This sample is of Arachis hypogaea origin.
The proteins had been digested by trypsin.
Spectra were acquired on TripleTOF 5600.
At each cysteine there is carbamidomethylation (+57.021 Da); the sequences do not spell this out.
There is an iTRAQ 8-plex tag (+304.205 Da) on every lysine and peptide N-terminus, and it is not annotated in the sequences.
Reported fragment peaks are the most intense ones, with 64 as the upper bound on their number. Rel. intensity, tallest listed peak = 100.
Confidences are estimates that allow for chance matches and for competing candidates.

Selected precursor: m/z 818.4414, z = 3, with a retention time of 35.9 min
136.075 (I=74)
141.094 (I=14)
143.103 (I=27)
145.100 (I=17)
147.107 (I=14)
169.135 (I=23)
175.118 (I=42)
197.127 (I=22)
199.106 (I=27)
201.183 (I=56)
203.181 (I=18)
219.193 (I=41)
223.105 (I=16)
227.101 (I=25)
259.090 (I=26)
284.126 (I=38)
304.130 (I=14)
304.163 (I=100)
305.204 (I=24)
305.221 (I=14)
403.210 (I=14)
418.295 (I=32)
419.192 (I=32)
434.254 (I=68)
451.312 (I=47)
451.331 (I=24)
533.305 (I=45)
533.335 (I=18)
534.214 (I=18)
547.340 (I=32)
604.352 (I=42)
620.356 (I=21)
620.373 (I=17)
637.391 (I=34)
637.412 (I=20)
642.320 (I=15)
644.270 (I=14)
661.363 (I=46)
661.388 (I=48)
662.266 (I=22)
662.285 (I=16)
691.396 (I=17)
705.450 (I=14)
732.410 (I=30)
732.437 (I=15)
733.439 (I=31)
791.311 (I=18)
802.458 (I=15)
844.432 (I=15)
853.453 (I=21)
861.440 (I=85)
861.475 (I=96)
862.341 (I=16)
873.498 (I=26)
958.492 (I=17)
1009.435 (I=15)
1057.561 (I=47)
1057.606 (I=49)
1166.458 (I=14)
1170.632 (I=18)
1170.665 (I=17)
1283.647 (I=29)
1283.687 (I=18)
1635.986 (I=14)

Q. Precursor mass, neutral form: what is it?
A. 2452.302 Da, the result of (m/z minus 1.00728) times 3.

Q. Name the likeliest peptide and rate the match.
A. ELNAEPVIPEGFSEWK
Assignment confidence: almost certain

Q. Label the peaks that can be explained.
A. b1 434.25, y1 451.31, b2 547.34, y2-NH3 620.37, y2 637.39, y8++ 642.32, b3 661.39, b4 732.41, b5-NH3 844.43, y4 853.45, y12++ 861.44, b5 861.48, b6 958.49, y6 1057.56, b8 1170.67, y8 1283.65

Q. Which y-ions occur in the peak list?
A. y1, y2, y4, y6, y8 and y12.

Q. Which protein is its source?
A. Isopenicillin N synthase-like Fe(2+) 2OG dioxygenase domain-containing protein (Ahy_A08g040688, A0A445BZZ1), residues 140 to 155; it is shared, with other genes numbering 2.